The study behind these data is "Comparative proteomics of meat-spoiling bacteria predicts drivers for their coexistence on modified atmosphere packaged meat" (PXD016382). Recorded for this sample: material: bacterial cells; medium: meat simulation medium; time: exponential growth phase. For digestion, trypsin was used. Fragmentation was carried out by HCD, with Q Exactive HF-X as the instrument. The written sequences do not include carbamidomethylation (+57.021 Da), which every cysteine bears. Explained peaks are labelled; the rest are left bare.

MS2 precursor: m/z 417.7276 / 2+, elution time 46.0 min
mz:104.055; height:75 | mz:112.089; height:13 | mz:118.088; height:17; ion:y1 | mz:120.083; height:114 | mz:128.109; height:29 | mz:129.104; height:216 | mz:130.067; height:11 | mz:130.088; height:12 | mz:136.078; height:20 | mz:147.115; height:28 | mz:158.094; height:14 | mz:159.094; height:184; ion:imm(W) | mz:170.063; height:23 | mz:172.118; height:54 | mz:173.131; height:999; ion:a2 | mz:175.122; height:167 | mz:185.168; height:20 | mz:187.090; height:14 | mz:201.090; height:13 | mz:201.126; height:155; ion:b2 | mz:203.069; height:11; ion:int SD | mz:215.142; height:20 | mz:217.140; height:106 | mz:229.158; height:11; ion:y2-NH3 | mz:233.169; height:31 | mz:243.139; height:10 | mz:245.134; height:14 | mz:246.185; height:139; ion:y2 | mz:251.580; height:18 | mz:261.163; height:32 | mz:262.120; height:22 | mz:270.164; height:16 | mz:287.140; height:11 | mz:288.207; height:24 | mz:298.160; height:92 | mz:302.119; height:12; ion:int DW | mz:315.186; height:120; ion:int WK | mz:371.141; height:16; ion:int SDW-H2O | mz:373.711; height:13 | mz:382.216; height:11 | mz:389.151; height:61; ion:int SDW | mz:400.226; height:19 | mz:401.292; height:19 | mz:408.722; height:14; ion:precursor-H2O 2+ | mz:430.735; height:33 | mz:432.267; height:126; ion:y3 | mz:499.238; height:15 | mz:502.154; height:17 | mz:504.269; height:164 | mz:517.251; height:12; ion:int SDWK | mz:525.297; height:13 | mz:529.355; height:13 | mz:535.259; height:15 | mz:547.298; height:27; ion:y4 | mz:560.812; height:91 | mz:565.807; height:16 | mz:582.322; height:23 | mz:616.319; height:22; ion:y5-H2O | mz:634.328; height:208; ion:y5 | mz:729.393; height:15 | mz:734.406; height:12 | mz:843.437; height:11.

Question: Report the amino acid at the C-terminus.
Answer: V = valine.

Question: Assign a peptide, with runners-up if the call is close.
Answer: SLSDWKV, probability 0.98

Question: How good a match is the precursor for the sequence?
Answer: The m/z calculates to 417.7214, so the error is +14.8 ppm.